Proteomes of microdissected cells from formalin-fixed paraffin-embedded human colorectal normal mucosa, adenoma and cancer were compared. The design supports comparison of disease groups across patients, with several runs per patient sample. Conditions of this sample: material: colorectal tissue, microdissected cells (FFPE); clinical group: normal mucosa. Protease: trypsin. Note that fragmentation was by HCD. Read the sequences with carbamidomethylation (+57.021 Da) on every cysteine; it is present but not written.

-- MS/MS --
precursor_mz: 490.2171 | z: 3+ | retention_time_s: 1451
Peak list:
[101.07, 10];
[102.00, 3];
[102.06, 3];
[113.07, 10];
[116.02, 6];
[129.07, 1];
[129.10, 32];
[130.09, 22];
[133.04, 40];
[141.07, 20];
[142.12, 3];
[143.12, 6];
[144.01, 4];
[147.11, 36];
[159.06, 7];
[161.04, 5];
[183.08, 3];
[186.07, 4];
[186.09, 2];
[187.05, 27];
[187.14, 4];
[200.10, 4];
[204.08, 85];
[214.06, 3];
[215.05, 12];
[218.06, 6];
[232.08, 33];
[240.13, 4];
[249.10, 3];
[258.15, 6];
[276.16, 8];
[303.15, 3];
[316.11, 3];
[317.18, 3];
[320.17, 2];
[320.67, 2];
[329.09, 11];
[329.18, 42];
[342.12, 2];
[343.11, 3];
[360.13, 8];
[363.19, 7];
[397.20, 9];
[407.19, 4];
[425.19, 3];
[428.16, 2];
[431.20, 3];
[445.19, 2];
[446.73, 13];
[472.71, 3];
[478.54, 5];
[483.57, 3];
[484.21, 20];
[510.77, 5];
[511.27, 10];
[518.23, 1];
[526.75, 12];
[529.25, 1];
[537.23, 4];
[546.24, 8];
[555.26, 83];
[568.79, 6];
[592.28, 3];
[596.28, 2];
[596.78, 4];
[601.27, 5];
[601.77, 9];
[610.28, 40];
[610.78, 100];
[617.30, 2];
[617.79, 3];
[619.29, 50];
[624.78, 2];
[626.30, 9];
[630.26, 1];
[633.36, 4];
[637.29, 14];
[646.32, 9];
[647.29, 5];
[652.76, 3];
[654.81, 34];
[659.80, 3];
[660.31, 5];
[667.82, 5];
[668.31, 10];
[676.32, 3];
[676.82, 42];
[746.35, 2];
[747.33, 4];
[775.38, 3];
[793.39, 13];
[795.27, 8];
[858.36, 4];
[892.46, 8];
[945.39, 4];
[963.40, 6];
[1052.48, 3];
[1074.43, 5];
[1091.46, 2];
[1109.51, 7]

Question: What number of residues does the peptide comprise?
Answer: It has 13 residues.

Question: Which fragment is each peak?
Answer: 147.11 [y(1)], 276.16 [y(2)], 363.19 [y(3)], 892.46 [y(8)], 446.73 [y(8) 2+], 526.75 [y(9) 2+], 1109.51 [y(10)], 555.26 [y(10) 2+], 619.29 [y(11) 2+], 654.81 [y(12) 2+], 232.08 [b(2)], 360.13 [b(3)], 129.10 [y(1)-H2O], 130.09 [y(1)-NH3], 258.15 [y(2)-H2O], 518.23 [y(9)-NH3 2+], 610.28 [y(11)-H2O 2+], 610.78 [y(11)-NH3 2+], 214.06 [b(2)-H2O], 342.12 [b(3)-H2O], 343.11 [b(3)-NH3], 652.76 [b(12)-H2O 2+], 133.04 [a(1)], 204.08 [a(2)], 484.21 [p-H2O 3+], 129.07 [GA internal], 186.09 [QG internal], 200.10 [AQ internal], 218.06 [GC internal], 101.07 [imm Q], 102.06 [imm E]

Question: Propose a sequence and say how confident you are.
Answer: CAQGCICKGASEK
Confidence in the match: secure

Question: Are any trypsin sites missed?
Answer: 1: after K8.

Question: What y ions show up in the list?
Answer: y1, y2, y3, y8, y9, y10, y11 and y12.

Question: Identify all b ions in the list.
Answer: b2 and b3.